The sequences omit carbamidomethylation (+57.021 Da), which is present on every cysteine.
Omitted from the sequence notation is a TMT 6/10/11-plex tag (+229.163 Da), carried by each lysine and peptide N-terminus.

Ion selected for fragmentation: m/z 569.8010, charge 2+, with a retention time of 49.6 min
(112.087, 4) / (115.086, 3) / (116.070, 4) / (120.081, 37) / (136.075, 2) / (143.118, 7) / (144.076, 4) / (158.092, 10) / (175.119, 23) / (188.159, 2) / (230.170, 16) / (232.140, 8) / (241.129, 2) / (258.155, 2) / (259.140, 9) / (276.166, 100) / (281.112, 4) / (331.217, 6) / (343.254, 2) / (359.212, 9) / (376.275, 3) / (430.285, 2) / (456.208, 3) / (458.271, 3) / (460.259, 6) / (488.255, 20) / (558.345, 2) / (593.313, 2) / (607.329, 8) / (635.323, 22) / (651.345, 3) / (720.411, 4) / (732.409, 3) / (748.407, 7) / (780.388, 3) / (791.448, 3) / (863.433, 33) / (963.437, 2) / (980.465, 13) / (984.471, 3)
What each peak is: {"175.12": "y1", "276.17": "y2", "651.35": "y5", "780.39": "y6", "359.21": "b1", "488.26": "b2", "635.32": "b3", "748.41": "b4", "863.43": "b5", "158.09": "y1-NH3", "258.16": "y2-H2O", "259.14": "y2-NH3", "331.22": "a1", "460.26": "a2", "607.33": "a3", "720.41": "a4", "112.09": "imm. R-NH3", "120.08": "imm. F", "230.17": "tag ion"}
Match: EEFIDTR (prob. 99%)
Formula: C47[13C]4H80N11[15N]O17 | Precursor error: +0.5 ppm | Intensity explained: 80% | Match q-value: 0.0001 | Protein match: Female sterile (1) M3 (fs(1)M3, Q9W451) | Position in protein: 1104-1110 | Organism: Drosophila melanogaster

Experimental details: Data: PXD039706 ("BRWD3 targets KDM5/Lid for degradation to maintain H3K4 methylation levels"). Origin (species): Drosophila melanogaster. Recorded for this sample: material: embryos; time: 18-24 h after egg laying; extract: anti-HA immunoprecipitation; mixed conditions: BRWD3-HA IP and Oregon-R control IP, 3 replicates each. Digested with trypsin. Run on Orbitrap Fusion, fragmented with HCD.